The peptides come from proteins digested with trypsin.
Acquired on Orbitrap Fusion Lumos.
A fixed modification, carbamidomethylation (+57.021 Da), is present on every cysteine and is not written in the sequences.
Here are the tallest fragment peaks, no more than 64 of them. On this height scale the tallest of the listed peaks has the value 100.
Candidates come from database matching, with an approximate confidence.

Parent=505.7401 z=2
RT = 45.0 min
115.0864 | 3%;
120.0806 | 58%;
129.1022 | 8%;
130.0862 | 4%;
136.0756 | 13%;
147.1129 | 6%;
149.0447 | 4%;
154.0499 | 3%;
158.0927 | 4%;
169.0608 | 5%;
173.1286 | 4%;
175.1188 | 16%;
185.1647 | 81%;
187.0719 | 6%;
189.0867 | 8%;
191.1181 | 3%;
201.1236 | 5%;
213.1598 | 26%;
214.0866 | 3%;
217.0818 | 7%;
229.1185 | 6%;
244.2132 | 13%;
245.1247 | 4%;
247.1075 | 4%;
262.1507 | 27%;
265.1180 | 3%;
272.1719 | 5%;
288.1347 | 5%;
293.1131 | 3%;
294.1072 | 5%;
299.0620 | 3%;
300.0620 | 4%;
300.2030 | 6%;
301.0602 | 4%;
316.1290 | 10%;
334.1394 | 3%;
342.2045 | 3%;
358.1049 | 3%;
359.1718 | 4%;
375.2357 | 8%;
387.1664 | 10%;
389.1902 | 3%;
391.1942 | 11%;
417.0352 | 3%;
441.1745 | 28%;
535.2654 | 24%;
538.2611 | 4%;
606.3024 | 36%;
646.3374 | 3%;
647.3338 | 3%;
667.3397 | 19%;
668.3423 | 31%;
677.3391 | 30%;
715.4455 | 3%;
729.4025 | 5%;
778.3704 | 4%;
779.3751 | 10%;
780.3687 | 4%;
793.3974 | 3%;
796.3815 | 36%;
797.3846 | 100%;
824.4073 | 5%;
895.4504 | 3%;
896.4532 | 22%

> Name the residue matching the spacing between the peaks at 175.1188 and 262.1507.
The gap comes to 87.0319. The residue that fits is serine (S), residue mass 87.0320.

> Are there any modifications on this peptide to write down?
No, none.

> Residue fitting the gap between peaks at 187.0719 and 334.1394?
Taking the difference yields 147.0675, in agreement with phenylalanine (F), residue mass 147.0684.

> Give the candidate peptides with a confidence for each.
- EGFAACISR | 0.99

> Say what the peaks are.
175.1188 -> y1, 262.1507 -> y2, 375.2357 -> y3, 535.2654 -> y4, 606.3024 -> y5, 677.3391 -> y6, 824.4073 -> y7, 187.0719 -> b2, 334.1394 -> b3, 158.0927 -> y1-NH3, 245.1247 -> y2-NH3, 169.0608 -> b2-H2O, 316.1290 -> b3-H2O, 387.1664 -> b4-H2O, 120.0806 -> imm. F
Probable second peptide in the scan: LVEYIESR, 2+, precursor 504.77. Ions: 213.1598 -> b2, 342.2045 -> b3, 391.1942 -> y3, 667.3397 -> y5, 796.3815 -> y6, 895.4504 -> y7